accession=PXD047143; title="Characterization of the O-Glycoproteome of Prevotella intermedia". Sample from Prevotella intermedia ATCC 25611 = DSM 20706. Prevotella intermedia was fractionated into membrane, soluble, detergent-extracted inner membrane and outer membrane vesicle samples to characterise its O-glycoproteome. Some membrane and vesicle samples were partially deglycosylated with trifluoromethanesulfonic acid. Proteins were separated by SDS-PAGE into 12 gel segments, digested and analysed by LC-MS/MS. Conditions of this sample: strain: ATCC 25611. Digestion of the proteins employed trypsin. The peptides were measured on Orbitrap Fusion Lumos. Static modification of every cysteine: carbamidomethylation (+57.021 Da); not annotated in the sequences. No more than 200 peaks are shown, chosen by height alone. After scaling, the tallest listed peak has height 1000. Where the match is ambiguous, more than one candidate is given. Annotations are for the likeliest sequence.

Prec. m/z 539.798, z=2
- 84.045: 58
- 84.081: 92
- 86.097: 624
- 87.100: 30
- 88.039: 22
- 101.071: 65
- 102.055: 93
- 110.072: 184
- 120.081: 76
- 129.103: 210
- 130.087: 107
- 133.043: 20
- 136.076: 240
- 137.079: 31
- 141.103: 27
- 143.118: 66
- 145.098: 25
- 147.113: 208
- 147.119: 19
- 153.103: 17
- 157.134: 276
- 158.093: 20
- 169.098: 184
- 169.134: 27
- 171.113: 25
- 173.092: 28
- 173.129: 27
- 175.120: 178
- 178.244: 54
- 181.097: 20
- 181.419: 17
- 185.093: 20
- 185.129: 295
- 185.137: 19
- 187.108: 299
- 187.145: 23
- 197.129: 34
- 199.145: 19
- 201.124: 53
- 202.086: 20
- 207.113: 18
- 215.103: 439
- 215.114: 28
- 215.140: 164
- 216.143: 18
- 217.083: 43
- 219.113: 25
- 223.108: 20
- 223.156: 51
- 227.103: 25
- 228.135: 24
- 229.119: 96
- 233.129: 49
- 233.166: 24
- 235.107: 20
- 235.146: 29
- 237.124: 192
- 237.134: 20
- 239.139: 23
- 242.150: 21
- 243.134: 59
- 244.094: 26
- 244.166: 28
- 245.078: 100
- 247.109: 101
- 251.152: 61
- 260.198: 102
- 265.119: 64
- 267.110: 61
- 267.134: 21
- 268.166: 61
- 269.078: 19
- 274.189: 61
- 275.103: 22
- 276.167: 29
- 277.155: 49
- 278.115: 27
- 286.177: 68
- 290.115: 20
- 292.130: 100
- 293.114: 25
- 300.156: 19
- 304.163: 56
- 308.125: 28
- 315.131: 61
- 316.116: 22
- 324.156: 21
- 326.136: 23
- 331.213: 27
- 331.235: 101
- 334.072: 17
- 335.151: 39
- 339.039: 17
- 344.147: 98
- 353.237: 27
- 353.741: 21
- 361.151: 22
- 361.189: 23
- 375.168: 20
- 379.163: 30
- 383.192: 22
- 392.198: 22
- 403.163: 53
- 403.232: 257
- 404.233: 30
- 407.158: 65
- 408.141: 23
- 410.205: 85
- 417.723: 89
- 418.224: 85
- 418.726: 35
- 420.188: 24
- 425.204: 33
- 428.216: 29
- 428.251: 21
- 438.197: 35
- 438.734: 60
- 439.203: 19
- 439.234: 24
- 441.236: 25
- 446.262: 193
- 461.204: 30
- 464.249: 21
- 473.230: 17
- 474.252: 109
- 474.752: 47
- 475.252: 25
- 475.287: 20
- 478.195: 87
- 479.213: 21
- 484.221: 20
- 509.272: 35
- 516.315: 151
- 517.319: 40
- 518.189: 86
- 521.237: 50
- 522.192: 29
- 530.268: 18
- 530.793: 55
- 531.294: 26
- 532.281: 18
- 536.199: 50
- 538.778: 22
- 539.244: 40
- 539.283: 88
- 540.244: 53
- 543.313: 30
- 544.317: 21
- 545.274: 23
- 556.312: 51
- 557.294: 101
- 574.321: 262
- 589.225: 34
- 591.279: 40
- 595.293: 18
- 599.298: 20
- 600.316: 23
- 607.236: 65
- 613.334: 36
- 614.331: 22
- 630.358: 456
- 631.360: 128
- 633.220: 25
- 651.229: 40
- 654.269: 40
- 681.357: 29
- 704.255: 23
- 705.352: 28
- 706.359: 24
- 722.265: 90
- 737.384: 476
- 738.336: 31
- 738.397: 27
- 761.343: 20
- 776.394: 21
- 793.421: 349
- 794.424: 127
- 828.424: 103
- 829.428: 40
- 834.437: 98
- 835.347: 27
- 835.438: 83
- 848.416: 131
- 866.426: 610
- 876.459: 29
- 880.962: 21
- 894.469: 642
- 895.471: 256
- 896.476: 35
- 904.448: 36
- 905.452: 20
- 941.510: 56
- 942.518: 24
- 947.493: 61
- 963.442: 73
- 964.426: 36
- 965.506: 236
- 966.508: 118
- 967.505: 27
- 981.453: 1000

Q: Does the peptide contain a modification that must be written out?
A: No modifications to list.

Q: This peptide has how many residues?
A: Length: 9 residues.

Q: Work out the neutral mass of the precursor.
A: (m/z − 1.00728) × 2 = 1077.581 Da.

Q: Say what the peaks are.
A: 84.05 imm E-H2O, 86.10 imm L/I, 87.10 imm L/I isotope, 102.06 imm E, 136.08 imm Y, 137.08 imm Y isotope, 157.13 a2, 158.09 y1-NH3, 175.12 y1, 185.13 b2, 268.17 b3-H2O, 286.18 b3, 304.16 y2, 361.15 int. TYN-H2O, 379.16 int. TYN, 403.23 y3, 404.23 y3 isotope, 438.73 y7-H2O 2+, 439.23 y7-H2O 2+ isotope, 474.25 y8-H2O 2+, 474.75 y8-H2O 2+ isotope, 475.25 y8-H2O 2+ 2nd isotope, 516.32 y4, 517.32 y4 isotope, 530.79 precursor-H2O 2+, 531.29 precursor-H2O 2+ isotope, 545.27 b5-H2O, 613.33 y5-NH3, 630.36 y5, 631.36 y5 isotope, 776.39 y6-NH3, 793.42 y6, 794.42 y6 isotope, 876.46 y7-H2O, 894.47 y7, 895.47 y7 isotope, 896.48 y7 2nd isotope, 947.49 y8-H2O, 965.51 y8, 966.51 y8 isotope, 967.51 y8 2nd isotope

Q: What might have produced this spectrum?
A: LATYNIVER (0.99)

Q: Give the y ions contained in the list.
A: y1, y2, y3, y4, y5, y6, y7 and y8.

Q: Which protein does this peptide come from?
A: Uncharacterized protein (PIOMA14_I_0681, A0A0S3UI45), residues 101 to 109; the same sequence is also encoded elsewhere (other genes: 5).

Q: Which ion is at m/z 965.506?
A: You are looking at y8 at m/z 965.506, which corresponds to the last 8 residues (ATYNIVER), charge 1+.